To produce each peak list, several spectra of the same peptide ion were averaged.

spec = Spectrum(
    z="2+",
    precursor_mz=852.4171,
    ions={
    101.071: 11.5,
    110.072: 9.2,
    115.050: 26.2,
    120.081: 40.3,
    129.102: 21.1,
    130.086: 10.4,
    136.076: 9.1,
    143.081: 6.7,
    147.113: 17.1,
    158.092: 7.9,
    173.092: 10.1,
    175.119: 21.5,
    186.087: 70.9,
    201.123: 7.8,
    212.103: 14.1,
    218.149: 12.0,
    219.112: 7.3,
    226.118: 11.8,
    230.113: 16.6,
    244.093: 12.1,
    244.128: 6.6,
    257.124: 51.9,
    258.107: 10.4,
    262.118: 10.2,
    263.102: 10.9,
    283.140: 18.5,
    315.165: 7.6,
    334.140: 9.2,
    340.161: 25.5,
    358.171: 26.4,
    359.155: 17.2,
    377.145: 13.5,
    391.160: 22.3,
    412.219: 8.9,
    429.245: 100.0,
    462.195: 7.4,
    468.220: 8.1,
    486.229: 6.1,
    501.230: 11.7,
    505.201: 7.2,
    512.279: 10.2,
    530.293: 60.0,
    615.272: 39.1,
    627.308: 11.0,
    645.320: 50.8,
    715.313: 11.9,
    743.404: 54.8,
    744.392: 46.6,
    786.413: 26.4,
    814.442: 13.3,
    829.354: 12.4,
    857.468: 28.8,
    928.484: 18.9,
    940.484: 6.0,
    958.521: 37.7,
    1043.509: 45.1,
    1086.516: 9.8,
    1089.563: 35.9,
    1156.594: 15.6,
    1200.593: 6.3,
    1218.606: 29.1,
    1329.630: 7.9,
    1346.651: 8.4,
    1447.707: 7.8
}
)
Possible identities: {"[Carbamyl]-AAATQEMTLVDTPNAK": "99%"}
Formula: C70H118N20O27S
Share of listed intensity explained: 70%
Backbone bonds with an ion: 14 of 15
Organism: Escherichia coli
Residues the ladder does not order: P13-N14
Peak assignments: 101.071 immonium Q, 115.050 b1, 129.102 y1-H2O, 130.086 y1-NH3, 143.081 int AA, 147.113 y1, 158.092 a2, 173.092 int AT, 186.087 b2, 201.123 y2-NH3, 212.103 int PN, 218.149 y2, 226.118 int AAT-H2O, 230.113 int TQ, 244.128 int AAT, 257.124 b3, 258.107 int QE, 283.140 int PNA, 315.165 y3-NH3, 340.161 b4-H2O, 358.171 b4, 359.155 int TQE, 412.219 y4-NH3, 429.245 y4, 468.220 b5-H2O, 486.229 b5, 512.279 y5-H2O, 530.293 y5, 615.272 b6, 627.308 y6-H2O, 645.320 y6, 744.392 y7, 829.354 b8-H2O, 857.468 y8, 958.521 y9, 1089.563 y10, 1200.593 y11-H2O, 1218.606 y11, 1329.630 y12-NH3, 1346.651 y12, 1447.707 y13

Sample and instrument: Derived from Escherichia coli. These are HCD spectra.